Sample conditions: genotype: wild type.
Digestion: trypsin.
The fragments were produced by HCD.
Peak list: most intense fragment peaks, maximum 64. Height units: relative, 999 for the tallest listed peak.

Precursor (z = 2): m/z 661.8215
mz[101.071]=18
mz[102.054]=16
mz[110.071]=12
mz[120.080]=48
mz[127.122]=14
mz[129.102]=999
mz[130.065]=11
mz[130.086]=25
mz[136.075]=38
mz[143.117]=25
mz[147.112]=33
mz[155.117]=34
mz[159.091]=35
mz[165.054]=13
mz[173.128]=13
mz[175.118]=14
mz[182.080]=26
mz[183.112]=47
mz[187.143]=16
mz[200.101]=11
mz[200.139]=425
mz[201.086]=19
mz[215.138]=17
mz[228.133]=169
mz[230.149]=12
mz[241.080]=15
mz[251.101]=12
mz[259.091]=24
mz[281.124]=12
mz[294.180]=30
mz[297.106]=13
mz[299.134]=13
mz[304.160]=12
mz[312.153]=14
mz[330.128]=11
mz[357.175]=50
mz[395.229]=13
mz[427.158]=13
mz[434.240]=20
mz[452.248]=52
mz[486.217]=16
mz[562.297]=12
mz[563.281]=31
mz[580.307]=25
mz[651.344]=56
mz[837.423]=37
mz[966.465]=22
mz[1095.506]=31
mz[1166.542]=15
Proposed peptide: (+57.02)-VAEEWAQGTFK
Estimated confidence: 90%
Not ruled out: nothing close
PTMs: carbamidomethylation on the N-terminus
Chemical formula: C60H87N15O19
Calculated monoisotopic mass: 1321.6303 Da
Precursor error: -1.4 ppm
Intensity explained: 86%
Bonds covered: 10 of 10
Precursor neutral mass: 1321.628 Da
Identified fragments:
101.071  imm(Q)
102.054  imm(E)
120.080  imm(F)
129.102  a1
130.086  y1-NH3
147.112  y1
159.091  imm(W)
200.101  internal AQ
200.139  a2
201.086  internal AE
228.133  b2
241.080  internal EE-H2O
259.091  internal EE
294.180  y2
330.128  internal AEE
357.175  b3
395.229  y3
434.240  y4-H2O
452.248  y4
486.217  b4
562.297  y5-H2O
563.281  y5-NH3
580.307  y5
651.344  y6
837.423  y7
966.465  y8
1095.506  y9
1166.542  y10